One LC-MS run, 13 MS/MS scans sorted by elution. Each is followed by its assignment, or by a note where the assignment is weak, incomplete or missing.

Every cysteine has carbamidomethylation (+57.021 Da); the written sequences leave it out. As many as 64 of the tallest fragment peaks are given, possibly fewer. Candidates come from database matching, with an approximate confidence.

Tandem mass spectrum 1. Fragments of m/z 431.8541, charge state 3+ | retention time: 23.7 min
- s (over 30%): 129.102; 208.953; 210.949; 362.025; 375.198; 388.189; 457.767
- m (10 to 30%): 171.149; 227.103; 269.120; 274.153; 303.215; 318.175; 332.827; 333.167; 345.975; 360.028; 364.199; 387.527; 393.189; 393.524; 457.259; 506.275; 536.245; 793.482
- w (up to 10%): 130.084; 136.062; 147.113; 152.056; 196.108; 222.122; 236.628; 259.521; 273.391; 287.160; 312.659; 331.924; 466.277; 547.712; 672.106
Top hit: SDHTLTS[Phospho]PGGGGK
Posterior probability: 40%
Could also be: SDHTLT[Phospho]SPGGGGK (30%); SDHT[Phospho]LTSPGGGGK (15%)
These differ only in where the modification sits.
Protein: Nuclear receptor corepressor 2 (NCOR2, Q9Y618) | Location: 2387-2399
Peaks accounted for for the first candidate: 375.20 (y5), 129.10 (y1-H2O), 536.25 (b5-H2O), 318.18 (y4), 147.11 (y1), 130.08 (y1-NH3), 236.63 (y6²⁺)

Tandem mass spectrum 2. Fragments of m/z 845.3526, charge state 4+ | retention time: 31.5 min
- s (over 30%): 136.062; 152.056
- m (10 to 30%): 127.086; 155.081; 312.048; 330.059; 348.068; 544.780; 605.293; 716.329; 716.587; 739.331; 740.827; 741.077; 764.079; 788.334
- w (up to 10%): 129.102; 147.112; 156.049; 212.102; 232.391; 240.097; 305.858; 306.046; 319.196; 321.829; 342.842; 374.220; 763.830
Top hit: AT[Phospho]GPPSQNSNIGTGRGSEGDCS[Phospho]PEDKNSVTAK
Posterior probability: 15%
Could also be: ATGPPS[Phospho]QNSNIGTGRGSEGDCS[Phospho]PEDKNSVTAK (5%); ATGPPSQNS[Phospho]NIGTGRGSEGDCS[Phospho]PEDKNSVTAK (5%); ATGPPSQNSNIGTGRGS[Phospho]EGDCS[Phospho]PEDKNSVTAK (5%)
These differ only in where the modification sits.
Peaks accounted for for the first candidate: 155.08 (b2-H3PO4), 544.78 (y10²⁺), 319.20 (y3), 129.10 (y1-H2O), 147.11 (y1), 212.10 (b3-H3PO4), 374.22 (y7²⁺)

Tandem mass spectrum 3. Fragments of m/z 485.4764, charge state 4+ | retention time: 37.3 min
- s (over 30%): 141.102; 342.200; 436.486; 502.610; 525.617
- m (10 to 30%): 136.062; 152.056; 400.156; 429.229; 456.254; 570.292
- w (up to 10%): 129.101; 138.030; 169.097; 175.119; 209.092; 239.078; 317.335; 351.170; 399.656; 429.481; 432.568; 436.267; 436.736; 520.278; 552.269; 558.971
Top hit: S[Phospho]VS[Phospho]PLRPETEARPPSR
Posterior probability: 90%
Could also be: none
Molecular formula: C75H129N25O31P2 | Bonds covered: 6 of 15 | Protein: Isoform 2 of Synaptopodin (SYNPO, Q8N3V7-2) | Location: 736-751
Peaks accounted for: 502.61 (y13³⁺), 342.20 (y6²⁺), 456.25 (y4), 570.29 (y10²⁺), 169.10 (b2-H3PO4), 239.08 (a2), 432.57 (y11³⁺), 175.12 (y1)

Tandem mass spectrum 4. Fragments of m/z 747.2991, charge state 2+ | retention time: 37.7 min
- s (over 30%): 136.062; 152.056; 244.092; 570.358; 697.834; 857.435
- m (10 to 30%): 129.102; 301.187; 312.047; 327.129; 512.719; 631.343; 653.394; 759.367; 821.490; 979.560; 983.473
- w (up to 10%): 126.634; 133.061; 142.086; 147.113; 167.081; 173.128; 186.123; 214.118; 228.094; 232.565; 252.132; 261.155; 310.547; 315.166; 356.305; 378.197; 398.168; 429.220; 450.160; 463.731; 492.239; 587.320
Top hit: GGVTGS[Phospho]PEAS[Phospho]ISGSK
Posterior probability: 75%
Could also be: GGVTGS[Phospho]PEASISGS[Phospho]K (10%); GGVTGS[Phospho]PEASIS[Phospho]GSK (10%)
These differ only in where the modification sits.
Protein: Neuroblast differentiation-associated protein AHNAK (AHNAK, Q09666) | Location: 5726-5740
Peaks accounted for for the first candidate: 857.44 (y9-H3PO4), 631.34 (y7-H3PO4), 512.72 (y10-H3PO4²⁺), 129.10 (y1-H2O), 315.17 (b4), 214.12 (b3), 429.22 (y9-H3PO4²⁺), 147.11 (y1), 378.20 (y4), 186.12 (a3)

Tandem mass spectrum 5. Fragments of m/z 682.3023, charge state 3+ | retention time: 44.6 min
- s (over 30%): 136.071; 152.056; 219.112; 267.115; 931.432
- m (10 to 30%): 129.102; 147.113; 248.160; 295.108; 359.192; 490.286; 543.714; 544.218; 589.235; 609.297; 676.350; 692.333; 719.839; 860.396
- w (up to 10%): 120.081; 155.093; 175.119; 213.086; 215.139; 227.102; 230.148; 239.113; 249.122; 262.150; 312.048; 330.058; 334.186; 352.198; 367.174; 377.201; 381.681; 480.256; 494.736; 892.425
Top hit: YMLTHQELAS[Phospho]DGEIETK
Posterior probability: 99%
Could also be: none
Molecular formula: C84H134N21O34PS | Bonds covered: 6 of 16 | Protein: Kinesin-like protein KIF23 (KIF23, Q02241) | Location: 858-874
Peaks accounted for: 267.12 (a2), 931.43 (y9-H3PO4), 248.16 (y2), 676.35 (y6), 719.84 (y13-H3PO4²⁺), 860.40 (y8-H3PO4), 490.29 (y4), 295.11 (b2), 129.10 (y1-H2O), 359.19 (y3-H2O), 147.11 (y1), 892.43 (y16-H3PO4²⁺), 480.26 (int. LTHQ), 377.20 (y3), 367.17 (int. THQ), 352.20 (int. LTH), 334.19 (int. LTH-H2O), 230.15 (y2-H2O)

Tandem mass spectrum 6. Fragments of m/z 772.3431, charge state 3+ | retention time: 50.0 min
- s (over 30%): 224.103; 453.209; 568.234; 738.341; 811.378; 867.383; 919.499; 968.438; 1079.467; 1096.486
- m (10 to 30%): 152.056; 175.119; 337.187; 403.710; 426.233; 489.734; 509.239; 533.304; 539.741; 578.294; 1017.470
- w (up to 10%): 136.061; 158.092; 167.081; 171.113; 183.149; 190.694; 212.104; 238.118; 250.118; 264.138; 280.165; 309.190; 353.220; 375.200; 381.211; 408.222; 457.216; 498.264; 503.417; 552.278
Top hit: ST[Phospho]PLSQPSANGVQTEGLDYDR
Posterior probability: 55%
Could also be: S[Phospho]TPLSQPSANGVQTEGLDYDR (20%); STPLS[Phospho]QPSANGVQTEGLDYDR (10%)
These differ only in where the modification sits.
Protein: Protein enabled homolog (ENAH, Q8N8S7) | Location: 537-557
Peaks accounted for for the first candidate: 738.34 (y6), 1096.49 (y9), 968.44 (y8), 867.38 (y7), 453.21 (y3), 568.23 (y4), 1079.47 (y9-NH3), 811.38 (y15²⁺), 175.12 (y1), 539.74 (y9-H2O²⁺), 426.23 (int. PLSQ), 381.21 (b4-H3PO4), 158.09 (y1-NH3), 171.11 (int. GL)

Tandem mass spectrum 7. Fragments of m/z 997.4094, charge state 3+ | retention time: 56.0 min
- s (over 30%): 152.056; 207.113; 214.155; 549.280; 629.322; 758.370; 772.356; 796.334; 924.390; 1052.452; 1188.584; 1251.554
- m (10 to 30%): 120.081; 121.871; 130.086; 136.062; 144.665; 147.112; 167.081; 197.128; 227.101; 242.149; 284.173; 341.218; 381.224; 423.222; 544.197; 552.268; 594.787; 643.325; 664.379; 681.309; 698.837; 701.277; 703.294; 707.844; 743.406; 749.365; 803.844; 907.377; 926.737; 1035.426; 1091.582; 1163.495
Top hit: SFGTRPLS[Phospho]SGFS[Phospho]PEEAQQQDEEFEK
Posterior probability: 40%
Could also be: SFGTRPLSS[Phospho]GFS[Phospho]PEEAQQQDEEFEK (35%); SFGTRPLS[Phospho]S[Phospho]GFSPEEAQQQDEEFEK (10%)
These differ only in where the modification sits.
Protein: 182 kDa tankyrase-1-binding protein (TNKS1BP1, Q9C0C2) | Location: 976-1000
Peaks accounted for for the first candidate: 549.28 (b5), 1251.55 (y10), 796.33 (y6), 924.39 (y7), 1052.45 (y8), 207.11 (a2), 1035.43 (y8-NH3), 1163.50 (y9-NH3), 907.38 (y7-NH3), 423.22 (y3), 147.11 (y1), 227.10 (int. PE), 552.27 (y4), 120.08 (imm. F), 681.31 (y5), 803.84 (y13²⁺), 130.09 (y1-NH3)

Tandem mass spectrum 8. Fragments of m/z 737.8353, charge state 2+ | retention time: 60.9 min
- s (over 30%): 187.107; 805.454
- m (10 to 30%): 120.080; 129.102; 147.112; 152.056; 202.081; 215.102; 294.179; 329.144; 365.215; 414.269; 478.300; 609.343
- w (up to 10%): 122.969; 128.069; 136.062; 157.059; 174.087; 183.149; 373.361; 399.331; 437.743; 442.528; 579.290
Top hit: DVNSSS[Phospho]PVMLAFK
Posterior probability: 85%
Could also be: DVNS[Phospho]SSPVMLAFK (10%); DVNSS[Phospho]SPVMLAFK (5%)
These differ only in where the modification sits.
Molecular formula: C61H100N15O23PS | Bonds covered: 8 of 12 | Protein: Translin-associated protein X (TSNAX, Q99598) | Location: 28-40
Peaks accounted for for the first candidate: 187.11 (a2), 805.45 (y7), 215.10 (b2), 294.18 (y2), 147.11 (y1), 365.22 (y3), 202.08 (int. NS), 129.10 (y1-H2O), 120.08 (imm. F), 478.30 (y4), 609.34 (y5), 329.14 (b3), 437.74 (y8-H3PO4²⁺), 174.09 (int. NS-CO)

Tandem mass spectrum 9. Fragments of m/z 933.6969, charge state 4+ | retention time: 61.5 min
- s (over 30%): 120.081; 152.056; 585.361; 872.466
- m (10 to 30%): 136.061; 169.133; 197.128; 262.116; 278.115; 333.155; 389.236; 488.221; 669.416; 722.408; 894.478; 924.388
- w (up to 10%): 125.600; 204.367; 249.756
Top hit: GAGFNQNNGAGSENFGLGVVPVSAS[Phospho]PSSVEVHPVLEK
Posterior probability: 35%
Could also be: GAGFNQNNGAGSENFGLGVVPVSASPSS[Phospho]VEVHPVLEK (10%); GAGFNQNNGAGSENFGLGVVPVSASPS[Phospho]SVEVHPVLEK (5%); GAGFNQNNGAGSENFGLGVVPVS[Phospho]ASPSSVEVHPVLEK (5%)
These differ only in where the modification sits.
Peaks accounted for for the first candidate: 872.47 (y17-H3PO4²⁺), 585.36 (y5), 120.08 (imm. F), 169.13 (int. VP-CO), 389.24 (y3), 722.41 (y6), 197.13 (int. VP), 333.16 (b4)

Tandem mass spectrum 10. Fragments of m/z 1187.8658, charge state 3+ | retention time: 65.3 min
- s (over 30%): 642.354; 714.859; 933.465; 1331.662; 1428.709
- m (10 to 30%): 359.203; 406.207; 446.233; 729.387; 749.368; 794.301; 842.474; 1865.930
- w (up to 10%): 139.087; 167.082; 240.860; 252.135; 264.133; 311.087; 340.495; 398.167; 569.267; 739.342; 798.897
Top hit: SS[Phospho]PGLYTSPGQDSLQPTAVS[Phospho]PPYGGDISPVSPSR
Posterior probability: 35%
Could also be: SSPGLYTS[Phospho]PGQDSLQPTAVS[Phospho]PPYGGDISPVSPSR (30%); S[Phospho]SPGLYTSPGQDSLQPTAVS[Phospho]PPYGGDISPVSPSR (10%); SSPGLYT[Phospho]SPGQDSLQPTAVS[Phospho]PPYGGDISPVSPSR (5%)
These differ only in where the modification sits.
Protein: Synaptopodin (SYNPO, Q8N3V7) | Location: 863-896
Peaks accounted for for the first candidate: 714.86 (y14²⁺), 933.47 (y19-H3PO4²⁺), 1331.66 (y13), 642.35 (y6), 1428.71 (y14), 729.39 (y7), 446.23 (y4), 359.20 (y3), 749.37 (y15-H3PO4²⁺), 1865.93 (y19-H3PO4), 842.47 (y8), 398.17 (int. PGQD), 798.90 (y16-H3PO4²⁺)

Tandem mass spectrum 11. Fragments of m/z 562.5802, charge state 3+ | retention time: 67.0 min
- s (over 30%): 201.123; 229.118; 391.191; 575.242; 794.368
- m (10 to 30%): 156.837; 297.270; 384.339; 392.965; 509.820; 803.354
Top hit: DLLSDLQDIS[Phospho]DSER
Posterior probability: 85%
Could also be: DLLSDLQDISDS[Phospho]ER (5%)
These differ only in where the modification sits.
Molecular formula: C65H109N18O32P | Bonds covered: 2 of 13
Peaks accounted for for the first candidate: 201.12 (a2), 229.12 (b2), 575.24 (y5-H3PO4), 391.19 (y3), 803.35 (y7-H3PO4)

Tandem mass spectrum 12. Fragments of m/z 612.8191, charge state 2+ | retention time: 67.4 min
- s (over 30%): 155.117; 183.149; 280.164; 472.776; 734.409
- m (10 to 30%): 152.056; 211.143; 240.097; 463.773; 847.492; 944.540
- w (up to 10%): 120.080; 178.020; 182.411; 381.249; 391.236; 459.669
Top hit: S[Phospho]LPITIEMLK
Posterior probability: 90%
Could also be: none
Molecular formula: C52H94N11O18PS | Bonds covered: 4 of 9 | Protein: Phosphatase and actin regulator 4 (PHACTR4, Q8IZ21) | Location: 464-473
Peaks accounted for: 734.41 (y6), 472.78 (y8²⁺), 183.15 (int. LP-CO), 280.16 (b3-H3PO4), 944.54 (y8), 211.14 (int. LP), 847.49 (y7), 463.77 (y8-H2O²⁺), 391.24 (y3)

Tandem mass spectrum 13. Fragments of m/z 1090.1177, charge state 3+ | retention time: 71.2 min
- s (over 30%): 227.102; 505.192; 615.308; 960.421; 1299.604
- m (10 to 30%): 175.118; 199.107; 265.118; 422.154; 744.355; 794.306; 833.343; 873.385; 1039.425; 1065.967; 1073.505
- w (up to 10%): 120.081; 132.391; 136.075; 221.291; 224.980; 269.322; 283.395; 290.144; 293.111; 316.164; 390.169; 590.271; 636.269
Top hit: YEEPEYDIPAFGFDS[Phospho]EPELSEEPVEDR
Posterior probability: 85%
Could also be: none
Molecular formula: C142H199N30O57P | Bonds covered: 11 of 26 | Protein: SH3 and PX domain-containing protein 2A (SH3PXD2A, Q5TCZ1) | Location: 553-579
Peaks accounted for: 615.31 (y5), 1299.60 (y11), 960.42 (y8), 505.19 (int. PEYD), 227.10 (int. EP), 175.12 (y1), 199.11 (int. EP-CO), 1073.51 (y9), 873.39 (y7), 422.15 (b3), 1039.43 (b8), 744.36 (y6), 265.12 (a2), 120.08 (imm. F), 293.11 (b2), 290.14 (y2), 136.08 (imm. Y), 316.16 (int. PAF)

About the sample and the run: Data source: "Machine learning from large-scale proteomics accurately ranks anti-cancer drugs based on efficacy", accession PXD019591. Sample from Homo sapiens. Sample conditions: material: cancer cell line. The digesting enzyme was trypsin. MS used: Q Exactive Plus.